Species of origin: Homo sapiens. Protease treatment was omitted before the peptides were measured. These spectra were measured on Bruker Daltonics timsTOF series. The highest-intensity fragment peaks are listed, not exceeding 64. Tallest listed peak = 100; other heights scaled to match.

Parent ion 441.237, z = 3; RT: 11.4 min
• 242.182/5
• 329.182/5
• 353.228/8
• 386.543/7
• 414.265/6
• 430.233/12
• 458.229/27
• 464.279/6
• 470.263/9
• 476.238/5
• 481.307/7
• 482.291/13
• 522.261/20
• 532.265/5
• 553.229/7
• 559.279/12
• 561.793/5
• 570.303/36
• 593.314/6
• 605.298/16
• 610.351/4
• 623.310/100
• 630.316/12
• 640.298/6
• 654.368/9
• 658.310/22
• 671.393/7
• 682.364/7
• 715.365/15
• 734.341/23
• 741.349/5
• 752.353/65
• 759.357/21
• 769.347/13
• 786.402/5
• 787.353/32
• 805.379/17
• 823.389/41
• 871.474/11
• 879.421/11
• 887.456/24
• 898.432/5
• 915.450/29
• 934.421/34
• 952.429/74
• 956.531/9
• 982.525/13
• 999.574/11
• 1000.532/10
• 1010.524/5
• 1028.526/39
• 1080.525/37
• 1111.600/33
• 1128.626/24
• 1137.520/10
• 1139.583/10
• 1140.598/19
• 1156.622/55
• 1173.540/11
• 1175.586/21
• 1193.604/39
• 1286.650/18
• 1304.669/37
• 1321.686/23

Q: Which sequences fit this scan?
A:
1. KLKEAETRAEF - 0.99

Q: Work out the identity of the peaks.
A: 242.182 (b2+); 329.182 (KEA internal); 458.229 (AETR internal); 470.263 (b8-NH3++); 481.307 (b4-H2O+); 482.291 (b4-NH3+); 522.261 (y4+); 570.303 (b10-NH3++); 605.298 (y5-H2O+); 623.310 (y5+); 682.364 (b6-NH3+); 734.341 (y6-H2O+); 752.353 (y6+); 805.379 (y7-H2O+); 823.389 (y7+); 934.421 (y8-H2O+); 952.429 (y8+); 956.531 (b8+); 1080.525 (y9+); 1128.626 (a10+); 1139.583 (b10-NH3+); 1156.622 (b10+); 1175.586 (y10-H2O+); 1193.604 (y10+); 1321.686 (precursor+)

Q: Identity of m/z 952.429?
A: The ion at m/z 952.429 is y8+, corresponding to the last 8 residues (EAETRAEF), charge 1+.